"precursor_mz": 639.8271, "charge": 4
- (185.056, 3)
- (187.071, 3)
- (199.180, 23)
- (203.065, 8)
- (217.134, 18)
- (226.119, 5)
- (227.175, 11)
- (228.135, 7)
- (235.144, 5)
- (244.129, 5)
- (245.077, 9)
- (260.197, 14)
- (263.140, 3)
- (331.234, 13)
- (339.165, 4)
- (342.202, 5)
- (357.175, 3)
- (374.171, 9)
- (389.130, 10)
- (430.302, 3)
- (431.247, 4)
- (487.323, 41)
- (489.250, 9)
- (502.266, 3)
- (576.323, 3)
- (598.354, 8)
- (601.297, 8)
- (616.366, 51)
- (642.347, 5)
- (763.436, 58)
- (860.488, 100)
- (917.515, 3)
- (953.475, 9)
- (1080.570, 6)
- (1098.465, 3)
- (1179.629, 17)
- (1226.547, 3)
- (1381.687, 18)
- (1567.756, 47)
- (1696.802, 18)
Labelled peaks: 860.488 is y8, 763.436 is y7, 616.366 is y6, 1567.756 is b14, 487.323 is y5, 199.180 is a2, 1696.802 is b15, 1381.687 is b12, 1179.629 is b10, 260.197 is y2, 331.234 is y3, 227.175 is b2, 389.130 is SDAD internal, 374.171 is EPF internal, 245.077 is DE internal, 598.354 is y6-H2O, 601.297 is PFEGVA internal, 203.065 is SD internal, 228.135 is GVA internal, 1080.570 is b9, 235.144 is YV-CO internal, 642.347 is b6, 244.129 is DK internal, 342.202 is b3, 187.071 is DA internal, 263.140 is YV internal, 185.056 is SD-H2O internal, 917.515 is b8, 357.175 is EGVA internal, 430.302 is y4
Top candidate: LLDKGDKFYVSDADEPFEGVALK 0.99
PTMs: none
Molecular formula: C117H178N26O38
Precursor mass error: -0.1 ppm
Intensity explained: 90%
Backbone bonds with an ion: 15 of 22
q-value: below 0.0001
Organism: Sordaria macrospora
Precursor neutral mass: 2555.279 Da

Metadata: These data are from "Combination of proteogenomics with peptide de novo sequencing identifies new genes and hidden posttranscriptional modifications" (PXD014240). The specimen is from Sordaria macrospora. Enzyme: trypsin.